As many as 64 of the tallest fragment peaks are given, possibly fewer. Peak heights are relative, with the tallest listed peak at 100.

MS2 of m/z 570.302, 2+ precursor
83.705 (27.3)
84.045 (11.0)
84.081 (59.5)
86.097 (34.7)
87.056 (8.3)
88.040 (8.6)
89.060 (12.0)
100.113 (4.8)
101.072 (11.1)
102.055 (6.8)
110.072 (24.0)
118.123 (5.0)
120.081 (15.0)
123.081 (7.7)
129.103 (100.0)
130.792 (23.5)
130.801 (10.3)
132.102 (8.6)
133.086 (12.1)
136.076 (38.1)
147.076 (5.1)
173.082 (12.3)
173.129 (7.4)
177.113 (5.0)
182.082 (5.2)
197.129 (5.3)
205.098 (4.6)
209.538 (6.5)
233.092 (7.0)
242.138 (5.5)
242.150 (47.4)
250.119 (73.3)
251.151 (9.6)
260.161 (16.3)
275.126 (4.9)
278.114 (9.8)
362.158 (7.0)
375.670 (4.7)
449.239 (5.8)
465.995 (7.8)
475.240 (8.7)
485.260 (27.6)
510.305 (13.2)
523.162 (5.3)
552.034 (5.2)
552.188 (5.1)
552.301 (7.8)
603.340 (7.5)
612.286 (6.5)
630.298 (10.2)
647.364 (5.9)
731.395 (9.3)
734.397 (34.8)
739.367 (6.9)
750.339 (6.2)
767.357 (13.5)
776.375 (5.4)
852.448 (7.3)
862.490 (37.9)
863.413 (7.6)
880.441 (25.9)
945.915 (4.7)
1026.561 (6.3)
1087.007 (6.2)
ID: NYKSHHLQL
Assignment confidence: secure, 99%
Mods: none
Explained intensity: 56%
Bond coverage: 7 of 8
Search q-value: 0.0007
Source protein: CWF19-like protein 1 (CWF19L1, Q69YN2)
Protein positions: 409-417
Matched peaks: 250.119 a2, 84.081 immonium K-NH3, 242.150 y2-H2O, 136.076 immonium Y, 862.490 y7, 734.397 y6, 86.097 immonium L/I, 880.441 b7, 110.072 immonium H, 260.161 y2, 767.357 b6, 510.305 y4, 101.072 immonium Q, 84.045 immonium Q-NH3, 630.298 b5, 278.114 b2, 475.240 internal-SHHL, 132.102 y1, 87.056 a1, 863.413 b7-NH3, 852.448 a7, 362.158 internal-SHH, 739.367 a6, 612.286 b5-H2O, 750.339 b6-NH3, 647.364 y5, 375.670 b6-NH3^2

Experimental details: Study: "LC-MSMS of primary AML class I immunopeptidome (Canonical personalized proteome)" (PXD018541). This one is from Homo sapiens. The sample: material: leukemic blasts; clinical group: acute myeloid leukemia; extract: MHC class I peptides. The experiment did not involve protease digestion of the sample. Acquisition was done on Q Exactive HF.